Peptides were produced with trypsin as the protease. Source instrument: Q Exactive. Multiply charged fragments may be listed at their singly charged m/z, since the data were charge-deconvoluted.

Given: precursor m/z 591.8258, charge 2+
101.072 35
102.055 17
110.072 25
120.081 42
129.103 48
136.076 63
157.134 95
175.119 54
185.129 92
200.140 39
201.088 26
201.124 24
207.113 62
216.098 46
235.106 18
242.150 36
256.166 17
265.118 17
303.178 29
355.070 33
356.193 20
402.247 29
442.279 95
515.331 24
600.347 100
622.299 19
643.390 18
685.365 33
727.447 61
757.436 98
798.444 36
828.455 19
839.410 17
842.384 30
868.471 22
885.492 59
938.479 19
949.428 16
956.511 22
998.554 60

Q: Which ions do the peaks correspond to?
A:
175.12: y1 +R
442.28: y4 +PAV
685.37: y6 +QD
798.44: y7 +L
185.13: b2 +AL
256.17: b3 +A
157.13: a2
101.07: imm Q
102.06: imm E

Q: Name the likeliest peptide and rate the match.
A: ALAELQDPAVR (near certain, 99%)